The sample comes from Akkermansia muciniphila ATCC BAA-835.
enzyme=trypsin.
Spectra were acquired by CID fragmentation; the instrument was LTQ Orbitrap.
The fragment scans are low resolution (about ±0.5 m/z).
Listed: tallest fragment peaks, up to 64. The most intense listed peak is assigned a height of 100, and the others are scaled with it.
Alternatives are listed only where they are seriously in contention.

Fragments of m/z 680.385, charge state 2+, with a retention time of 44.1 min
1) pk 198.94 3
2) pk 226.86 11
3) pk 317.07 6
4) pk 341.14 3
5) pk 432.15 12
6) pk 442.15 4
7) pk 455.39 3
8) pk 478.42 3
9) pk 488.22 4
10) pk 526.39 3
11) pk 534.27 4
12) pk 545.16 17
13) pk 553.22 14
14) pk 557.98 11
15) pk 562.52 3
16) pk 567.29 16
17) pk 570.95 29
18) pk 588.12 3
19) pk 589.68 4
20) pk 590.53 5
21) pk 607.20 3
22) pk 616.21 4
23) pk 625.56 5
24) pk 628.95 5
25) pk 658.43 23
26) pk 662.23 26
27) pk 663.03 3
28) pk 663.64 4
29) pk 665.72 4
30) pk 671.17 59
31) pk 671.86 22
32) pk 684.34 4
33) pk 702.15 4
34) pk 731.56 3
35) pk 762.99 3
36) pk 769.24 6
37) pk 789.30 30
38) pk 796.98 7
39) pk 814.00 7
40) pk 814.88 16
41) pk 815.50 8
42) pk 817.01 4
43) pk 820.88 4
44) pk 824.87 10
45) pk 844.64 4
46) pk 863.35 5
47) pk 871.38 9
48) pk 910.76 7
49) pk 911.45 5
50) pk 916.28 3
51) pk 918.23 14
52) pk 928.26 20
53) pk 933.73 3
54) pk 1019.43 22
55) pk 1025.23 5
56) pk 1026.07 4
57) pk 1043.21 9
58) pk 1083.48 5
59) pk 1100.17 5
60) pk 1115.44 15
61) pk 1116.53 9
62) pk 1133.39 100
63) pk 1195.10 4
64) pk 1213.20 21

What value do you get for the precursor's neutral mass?
1358.755 Da; that is (m/z − 1.00728) times 2.

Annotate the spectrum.
  198.94 a2
  226.86 b2
  317.07 y3
  341.14 b3
  432.15 y4
  442.15 b4
  545.16 y5
  553.22 b5-H2O
  567.29 y10++
  570.95 b5
  658.43 y6
  671.17 parent-H2O++
  702.15 b6
  789.30 y7
  911.45 b8-NH3
  918.23 y8
  928.26 b8
  1019.43 y9
  1025.23 b9-H2O
  1026.07 b9-H2O 13C
  1043.21 b9
  1083.48 b10-NH3
  1115.44 y10-H2O
  1116.53 y10-H2O 13C
  1133.39 y10

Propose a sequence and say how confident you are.
LINTEMLIDGLK, very high, 99%

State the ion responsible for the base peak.
For m/z 1133.39, the assignment is y10: the last 10 residues (NTEMLIDGLK), charge 1+.

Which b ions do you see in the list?
b2, b3, b4, b5, b6, b8 and b9.